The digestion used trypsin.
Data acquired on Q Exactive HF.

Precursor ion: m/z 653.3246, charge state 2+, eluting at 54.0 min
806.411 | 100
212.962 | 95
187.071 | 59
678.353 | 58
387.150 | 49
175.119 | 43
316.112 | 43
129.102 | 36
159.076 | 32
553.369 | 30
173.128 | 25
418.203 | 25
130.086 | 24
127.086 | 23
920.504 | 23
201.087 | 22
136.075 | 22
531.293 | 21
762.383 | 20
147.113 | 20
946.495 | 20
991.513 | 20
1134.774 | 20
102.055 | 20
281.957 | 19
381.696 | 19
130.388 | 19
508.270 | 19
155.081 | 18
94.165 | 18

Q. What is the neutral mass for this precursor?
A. 1304.635 Da, which is the difference m/z − 1.00728 multiplied by 2.

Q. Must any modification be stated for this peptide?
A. No, there is none to report.

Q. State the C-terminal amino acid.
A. That is arginine (R).

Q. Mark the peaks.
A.
mz,ion
175.119,y1
418.203,y3
531.293,y4
678.353,y5
806.411,y6
187.071,b2
316.112,b3
387.150,b4
159.076,a2
201.087,internal EA
102.055,immonium E

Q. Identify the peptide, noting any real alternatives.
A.
* ADEAIQFINER, 0.99

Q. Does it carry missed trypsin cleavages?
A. Count: 0.

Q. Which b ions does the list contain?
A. b2, b3 and b4.

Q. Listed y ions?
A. y1, y3, y4, y5 and y6.

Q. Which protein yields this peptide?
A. Aldehyde dehydrogenase family 3 member A2 (ALDH3A2, A0A3Q1LJ52), residues 390 to 400.